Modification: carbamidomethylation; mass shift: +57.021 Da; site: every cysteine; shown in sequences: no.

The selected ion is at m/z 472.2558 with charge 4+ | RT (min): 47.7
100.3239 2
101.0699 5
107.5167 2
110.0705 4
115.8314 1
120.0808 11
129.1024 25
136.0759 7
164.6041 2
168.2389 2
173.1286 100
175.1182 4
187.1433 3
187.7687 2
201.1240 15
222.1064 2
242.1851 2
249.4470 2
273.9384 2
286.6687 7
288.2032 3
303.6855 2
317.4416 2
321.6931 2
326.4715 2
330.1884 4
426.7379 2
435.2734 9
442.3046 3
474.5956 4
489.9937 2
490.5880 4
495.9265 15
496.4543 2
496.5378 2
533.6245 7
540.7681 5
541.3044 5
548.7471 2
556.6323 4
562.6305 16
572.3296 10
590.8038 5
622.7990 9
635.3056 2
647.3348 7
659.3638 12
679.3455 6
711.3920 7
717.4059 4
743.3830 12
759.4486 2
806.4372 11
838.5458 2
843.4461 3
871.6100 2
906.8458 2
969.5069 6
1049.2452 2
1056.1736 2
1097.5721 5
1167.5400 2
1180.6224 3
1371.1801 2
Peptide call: SLSLKIM(+15.99)QYFSHFIR 0.99
Modifications: oxidation on M7
Formula: C88H136N22O22S
Theoretical neutral mass: 1884.9920 Da
Explained intensity: 74%
Cleavages seen: 13 of 14
Precursor neutral mass: 1884.994 Da
Residues whose order the peaks leave open: S1-L2
Explained peaks: 101.0699: Q immonium, 110.0705: H immonium, 120.0808: F immonium, 136.0759: Y immonium, 173.1286: a2, 175.1182: y1, 201.1240: b2, 242.1851: int LK, 286.6687: y4^2, 288.2032: y2, 330.1884: y5^2, 435.2734: y3, 442.3046: int LSLK, 495.9265: y11^3, 533.6245: y12^3, 540.7681: y8-NH3^2, 562.6305: y13^3, 572.3296: y4, 590.8038: y9-CH4SO^2, 622.7990: y9^2, 659.3638: y5, 679.3455: y10^2, 711.3920: y11-CH4SO^2, 743.3830: y11^2, 806.4372: y6, 843.4461: y13^2, 969.5069: y7, 1097.5721: y8

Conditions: This one is from Homo sapiens. Proteins were digested with trypsin. Peptide fragmentation: HCD.